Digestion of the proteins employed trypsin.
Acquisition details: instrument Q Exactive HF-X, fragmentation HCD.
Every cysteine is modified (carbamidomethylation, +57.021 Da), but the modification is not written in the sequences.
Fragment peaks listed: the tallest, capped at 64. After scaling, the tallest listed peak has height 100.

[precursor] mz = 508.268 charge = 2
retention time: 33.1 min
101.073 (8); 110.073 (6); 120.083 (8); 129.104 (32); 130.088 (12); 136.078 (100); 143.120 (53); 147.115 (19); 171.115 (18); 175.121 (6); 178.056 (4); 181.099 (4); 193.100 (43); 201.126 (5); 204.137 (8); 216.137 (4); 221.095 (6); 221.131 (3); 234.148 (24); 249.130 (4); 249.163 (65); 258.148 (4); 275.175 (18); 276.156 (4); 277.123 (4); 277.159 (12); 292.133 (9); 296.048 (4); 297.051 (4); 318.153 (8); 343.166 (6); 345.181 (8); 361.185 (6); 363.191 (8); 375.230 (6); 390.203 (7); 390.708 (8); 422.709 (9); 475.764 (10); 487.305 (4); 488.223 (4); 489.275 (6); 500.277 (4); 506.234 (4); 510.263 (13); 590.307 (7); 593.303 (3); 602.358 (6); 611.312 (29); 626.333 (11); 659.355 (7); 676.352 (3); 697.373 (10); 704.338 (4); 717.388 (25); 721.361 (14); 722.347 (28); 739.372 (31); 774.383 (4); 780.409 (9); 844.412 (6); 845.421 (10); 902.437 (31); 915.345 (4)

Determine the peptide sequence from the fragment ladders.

At charge 2+, a precursor m/z of 508.268 gives a neutral mass of 1014.521 Da.

Reading the y ions from the C-terminus, with water plus a proton (19.018) as the start:
y1 147.115: +128.097 = K
y2 234.148: +87.033 = S
y3 363.191: +129.043 = E
y4 510.263: +147.072 = F
y5 611.312: +101.049 = T
y6 739.372: +128.060 = Q
y7 902.437: +163.065 = Y
Between the last y ion and the whole peptide (MH+): 113.09 = L/I

With a calculated mass of 1014.502 Da, IYQTFESK is the matched peptide. Telling L from I takes more than these masses.

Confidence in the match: 0.99
Ions assigned: 101.073 (imm(Q)); 120.083 (imm(F)); 129.104 (y1-H2O+); 130.088 (y1-NH3+); 136.078 (imm(Y)); 147.115 (y1+); 216.137 (y2-H2O+); 234.148 (y2+); 249.163 (a2+); 277.123 (internal FE); 277.159 (b2+); 292.133 (internal YQ); 345.181 (y3-H2O+); 361.185 (y6-H2O++); 363.191 (y3+); 506.234 (internal QTFE); 510.263 (y4+); 593.303 (y5-H2O+); 611.312 (y5+); 721.361 (y6-H2O+); 722.347 (y6-NH3+); 739.372 (y6+); 902.437 (y7+)